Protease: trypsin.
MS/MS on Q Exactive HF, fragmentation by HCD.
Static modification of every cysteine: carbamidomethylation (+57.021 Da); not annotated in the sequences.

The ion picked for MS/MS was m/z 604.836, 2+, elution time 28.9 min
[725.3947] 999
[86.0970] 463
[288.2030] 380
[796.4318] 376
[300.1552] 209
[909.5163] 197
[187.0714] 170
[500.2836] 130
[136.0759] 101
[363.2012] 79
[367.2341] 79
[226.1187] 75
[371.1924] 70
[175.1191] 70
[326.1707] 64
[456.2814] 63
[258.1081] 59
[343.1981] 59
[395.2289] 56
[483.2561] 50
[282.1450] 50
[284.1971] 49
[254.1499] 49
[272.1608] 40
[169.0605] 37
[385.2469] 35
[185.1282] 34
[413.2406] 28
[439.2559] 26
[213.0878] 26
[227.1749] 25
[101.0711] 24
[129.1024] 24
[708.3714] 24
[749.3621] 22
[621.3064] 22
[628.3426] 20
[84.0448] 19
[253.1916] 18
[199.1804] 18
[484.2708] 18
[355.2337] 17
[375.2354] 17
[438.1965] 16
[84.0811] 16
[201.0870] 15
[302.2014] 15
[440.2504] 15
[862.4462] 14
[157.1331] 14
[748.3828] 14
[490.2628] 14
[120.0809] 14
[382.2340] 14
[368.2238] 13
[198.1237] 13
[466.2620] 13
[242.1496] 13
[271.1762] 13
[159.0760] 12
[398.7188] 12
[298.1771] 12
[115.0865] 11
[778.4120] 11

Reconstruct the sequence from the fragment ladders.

The precursor ion at m/z 604.836 carries charge 2+, so its neutral mass is 1207.657 Da.

y series | from C-terminus | start H2O + H+ (19.018):
y1 175.1191: +156.1013 = R
y2 288.2030: +113.0839 = L/I
y4 500.2836: +212.0806 = a mass that would fit D + P
y5 628.3426: +128.0590 = Q
y6 725.3947: +97.0521 = P
y7 796.4318: +71.0371 = A
y8 909.5163: +113.0845 = L/I
Whole peptide (MH+) minus the last y ion: 299.15 = a mass that would fit L/I + W

b series (read from the N-terminus; start 1.007, a proton):
b ion 187.0714: +186.0641 = a mass that would fit W, or A + D, or E + G
b ion 300.1552: +113.0838 = L/I
b ion 413.2406: +113.0854 = L/I

That gives <gap 186.0641>LLAPQ<gap 212.0806>LR; these steps do not settle the rest. Mass does not tell L from I, so L stands for either.

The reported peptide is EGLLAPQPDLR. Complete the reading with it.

186.0641: EG, 186.064 by calculation
212.0806: PD, 212.080 by calculation
Whole peptide: calculated 1207.656 Da, measured 1207.657.

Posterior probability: 0.99
Peak identities: 725.39: y6 | 86.10: L/I immonium | 288.20: y2 | 796.43: y7 | 300.16: b3 | 909.52: y8 | 187.07: b2 | 500.28: y4 | 363.20: y6++ | 226.12: int PQ | 175.12: y1 | 326.17: int PDL | 395.23: b4-H2O | 483.26: y4-NH3 | 282.15: b3-H2O | 284.20: int GLL | 272.16: a3 | 169.06: b2-H2O | 385.25: a4 | 185.13: int LA | 413.24: b4 | 213.09: int PD | 227.17: int LL | 101.07: Q immonium | 708.37: y6-NH3 | 628.34: y5 | 84.04: E-H2O immonium | 199.18: int LL-CO | 355.23: int GLLA | 438.20: int PQPD | 157.13: int LA-CO | 198.12: int PQ-CO | 466.26: b5-H2O | 271.18: y2-NH3 | 159.08: a2 | 398.72: y7++